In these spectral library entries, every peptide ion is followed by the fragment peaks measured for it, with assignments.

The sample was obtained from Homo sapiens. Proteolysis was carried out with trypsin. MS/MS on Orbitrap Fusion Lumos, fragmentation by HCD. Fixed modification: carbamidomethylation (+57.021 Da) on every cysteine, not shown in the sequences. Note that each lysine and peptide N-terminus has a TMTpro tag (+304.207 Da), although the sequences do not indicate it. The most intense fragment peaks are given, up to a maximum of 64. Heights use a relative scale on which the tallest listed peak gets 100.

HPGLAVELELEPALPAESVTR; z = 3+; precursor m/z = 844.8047
[115.618, 3%]
[141.102, 3%] "int. PA-CO"
[169.097, 6%] "int. PA"
[175.119, 3%] "y1"
[178.405, 12%]
[178.412, 8%]
[243.134, 5%] "int. EL"
[263.139, 2%]
[282.181, 4%] "int. PAL"
[298.140, 2%] "int. EPA"
[298.677, 6%] "b3²⁺"
[339.203, 5%] "int. PGLA"
[341.222, 6%]
[355.220, 17%] "b4²⁺"
[372.176, 2%] "int. ELE"
[376.741, 2%]
[380.203, 3%] "y7²⁺"
[390.738, 45%] "b5²⁺"
[414.279, 5%] "a1"
[426.275, 9%]
[438.271, 2%] "int. PGLAV"
[440.272, 20%] "b6²⁺"
[442.274, 28%] "b1"
[451.321, 4%]
[462.267, 6%] "y4"
[490.797, 5%]
[504.293, 3%]
[504.794, 62%] "b7²⁺"
[520.790, 2%] "y10²⁺"
[547.338, 2%]
[561.336, 27%] "b8²⁺"
[567.314, 4%] "int. PGLAVE"
[611.860, 4%]
[625.857, 44%] "b9²⁺"
[662.347, 2%] "y6"
[682.399, 6%] "b10²⁺"
[709.432, 4%] "b4"
[742.373, 3%] "y7-NH3"
[746.919, 4%] "b11²⁺"
[759.399, 33%] "y7"
[780.469, 7%] "b5"
[809.440, 3%]
[810.416, 3%]
[872.483, 6%] "y8"
[879.537, 7%] "b6"
[922.505, 2%]
[923.499, 4%]
[943.520, 6%] "y9"
[1008.581, 7%] "b7"
[1022.560, 2%] "y10-H2O"
[1023.548, 2%] "y10-NH3"
[1040.573, 100%] "y10"
[1093.601, 2%]
[1121.664, 3%] "b8"
[1151.604, 4%] "y11-H2O"
[1169.615, 20%] "y11"
[1250.707, 6%] "b9"
[1282.700, 15%] "y12"
[1363.790, 3%] "b10"
[1393.730, 2%] "y13-H2O"
[1411.742, 9%] "y13"
[1492.833, 4%] "b11"
[1524.826, 5%] "y14"
[1653.864, 3%] "y15"
Match probability: 0.99